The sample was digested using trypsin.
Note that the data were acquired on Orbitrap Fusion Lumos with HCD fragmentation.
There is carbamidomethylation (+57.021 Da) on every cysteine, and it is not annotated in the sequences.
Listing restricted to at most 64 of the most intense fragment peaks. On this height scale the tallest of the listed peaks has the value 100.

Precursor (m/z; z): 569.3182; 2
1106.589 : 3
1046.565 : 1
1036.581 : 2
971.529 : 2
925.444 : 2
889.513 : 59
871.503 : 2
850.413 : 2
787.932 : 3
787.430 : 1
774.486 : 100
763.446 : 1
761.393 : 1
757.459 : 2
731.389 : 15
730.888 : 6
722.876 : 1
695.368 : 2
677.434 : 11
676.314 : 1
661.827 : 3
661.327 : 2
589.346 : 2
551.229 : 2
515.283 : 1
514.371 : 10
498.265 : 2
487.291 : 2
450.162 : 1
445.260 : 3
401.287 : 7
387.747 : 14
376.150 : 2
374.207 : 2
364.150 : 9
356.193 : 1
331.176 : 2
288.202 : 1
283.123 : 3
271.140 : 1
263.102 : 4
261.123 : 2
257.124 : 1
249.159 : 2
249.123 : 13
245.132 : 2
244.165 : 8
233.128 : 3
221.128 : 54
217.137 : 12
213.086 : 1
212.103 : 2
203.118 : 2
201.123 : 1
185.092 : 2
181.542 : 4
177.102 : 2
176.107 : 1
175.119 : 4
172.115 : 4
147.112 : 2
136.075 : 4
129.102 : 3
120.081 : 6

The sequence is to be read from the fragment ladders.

Precursor m/z 569.3182 at 2+ works out to 1136.622 Da neutral mass.

y series read C-terminus first; origin at water plus a proton (19.018):
y1 175.119: +156.101 = R
y2 288.202: +113.083 = L/I
y3 401.287: +113.085 = L/I
y4 514.371: +113.084 = L/I
y5 677.434: +163.063 = Y
y6 774.486: +97.052 = P
y7 889.513: +115.027 = D
y8 1036.581: +147.068 = F
From: last y ion; to: whole peptide (MH+); difference: 101.05 = T

b ladder (N-terminus first), start = proton (1.007):
b2 249.123: +248.116 = a gap that fits F + T (order open)
b3 364.150: +115.027 = D

matched_peptide = TFDPYIIIR; calculated_mass = 1136.623 Da. Caveat: nothing in these steps tells L from I.

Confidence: 99%
Peak annotations:
y6	774.486
y7	889.513
a2	221.128
y6^2+	387.747
b2	249.123
y5	677.434
y4	514.371
b3	364.150
y3	401.287
F immonium	120.081
Y immonium	136.075
internal FD	263.102
y1	175.119
internal PY-CO	233.128
y7^2+	445.260
y8	1036.581
internal PY	261.123
internal DPY	376.150
internal PYI	374.207
internal DP-CO	185.092
internal PYII	487.291
y7-H2O	871.503
y6-NH3	757.459
y2	288.202
internal DP	213.086